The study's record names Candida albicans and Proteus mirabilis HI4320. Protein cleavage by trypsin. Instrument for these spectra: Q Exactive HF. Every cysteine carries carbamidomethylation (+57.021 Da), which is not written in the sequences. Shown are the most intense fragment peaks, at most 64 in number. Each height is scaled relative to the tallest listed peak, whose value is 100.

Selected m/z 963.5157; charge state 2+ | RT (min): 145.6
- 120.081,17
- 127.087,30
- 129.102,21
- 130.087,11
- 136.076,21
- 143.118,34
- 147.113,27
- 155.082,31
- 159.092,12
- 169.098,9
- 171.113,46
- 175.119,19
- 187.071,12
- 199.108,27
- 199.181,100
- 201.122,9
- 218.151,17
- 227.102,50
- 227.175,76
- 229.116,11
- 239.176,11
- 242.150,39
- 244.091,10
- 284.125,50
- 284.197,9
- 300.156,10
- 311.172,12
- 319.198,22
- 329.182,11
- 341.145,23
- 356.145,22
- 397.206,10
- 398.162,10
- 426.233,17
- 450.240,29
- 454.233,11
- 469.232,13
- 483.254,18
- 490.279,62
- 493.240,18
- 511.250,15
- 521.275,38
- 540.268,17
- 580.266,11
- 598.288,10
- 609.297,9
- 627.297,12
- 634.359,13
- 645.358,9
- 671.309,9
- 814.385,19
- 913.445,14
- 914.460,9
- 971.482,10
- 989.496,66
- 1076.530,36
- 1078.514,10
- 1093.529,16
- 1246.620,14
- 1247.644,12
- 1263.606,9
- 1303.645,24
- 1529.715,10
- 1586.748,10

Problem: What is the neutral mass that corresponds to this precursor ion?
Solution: 1925.017 Da, which is the difference m/z − 1.00728 multiplied by 2.

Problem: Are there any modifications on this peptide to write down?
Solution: No, none to report.

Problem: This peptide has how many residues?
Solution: 19 residues.

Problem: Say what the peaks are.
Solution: 147.113 [y1] | 218.151 [y2] | 319.198 [y3] | 450.240 [y4] | 521.275 [y5] | 634.359 [y6] | 989.496 [y9] | 1076.530 [y10] | 1246.620 [y12] | 1303.645 [y13] | 227.175 [b2] | 129.102 [y1-H2O] | 130.087 [y1-NH3] | 201.122 [y2-NH3] | 971.482 [y9-H2O] | 199.181 [a2] | 244.091 [internal EGG] | 284.125 [internal GPE] | 284.197 [internal LIG] | 341.145 [internal GPEG] | 356.145 [internal PEE] | 397.206 [internal IGPE] | 454.233 [internal PEGGL] | 469.232 [internal PEEI] | 540.268 [internal PEEIA] | 671.309 [internal PEEIAM]

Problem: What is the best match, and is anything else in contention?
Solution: {"LLIGPEGGLSPEEIAMTAK": "confident, 99%"}

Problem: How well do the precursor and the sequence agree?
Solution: Compared with the calculated m/z (963.5163), the error amounts to -0.6 ppm.

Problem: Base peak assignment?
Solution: mz=199.181; ion=a2; description=the first 2 residues (LL), charge 1+, minus CO

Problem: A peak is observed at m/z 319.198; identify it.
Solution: The peak at m/z 319.198 is the ion y3, which here means the last 3 residues (TAK), charge 1+.